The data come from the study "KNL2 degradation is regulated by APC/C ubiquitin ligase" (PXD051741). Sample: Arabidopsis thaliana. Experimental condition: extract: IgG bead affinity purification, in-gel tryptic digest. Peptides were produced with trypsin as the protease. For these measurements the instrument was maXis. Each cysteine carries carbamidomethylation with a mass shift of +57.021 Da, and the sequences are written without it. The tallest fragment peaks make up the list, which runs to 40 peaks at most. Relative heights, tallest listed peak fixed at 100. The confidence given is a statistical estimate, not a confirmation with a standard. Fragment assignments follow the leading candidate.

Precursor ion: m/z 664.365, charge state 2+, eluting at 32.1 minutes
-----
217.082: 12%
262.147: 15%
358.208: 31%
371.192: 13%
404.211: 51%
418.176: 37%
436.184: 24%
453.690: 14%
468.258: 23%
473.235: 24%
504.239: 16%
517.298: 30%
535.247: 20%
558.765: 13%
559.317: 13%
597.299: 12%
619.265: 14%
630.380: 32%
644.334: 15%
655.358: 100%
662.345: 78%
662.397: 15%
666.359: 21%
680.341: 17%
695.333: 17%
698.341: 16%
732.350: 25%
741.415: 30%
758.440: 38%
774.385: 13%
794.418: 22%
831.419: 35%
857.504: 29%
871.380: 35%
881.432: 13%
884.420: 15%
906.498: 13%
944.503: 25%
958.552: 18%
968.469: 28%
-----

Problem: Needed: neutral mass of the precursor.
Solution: 1326.715 Da, i.e. (m/z − 1.00728) × 2.

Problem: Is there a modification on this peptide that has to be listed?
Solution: Modifications to report: none.

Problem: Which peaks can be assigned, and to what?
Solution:
- 404.211: y4
- 517.298: y5
- 630.380: y6
- 758.440: y7
- 857.504: y8
- 958.552: y9
- 698.341: b7
- 741.415: y7-NH3
- 906.498: b9-H2O
- 655.358: parent-H2O²⁺
- 371.192: internal LGAE

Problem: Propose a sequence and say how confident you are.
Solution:
#1 QPGSTVQILGAEK, very high, 99%
Probably co-isolated: DEISSVSSYPNK [z=2] - y3 358.208, y6 695.333, y8 881.432, y9 968.469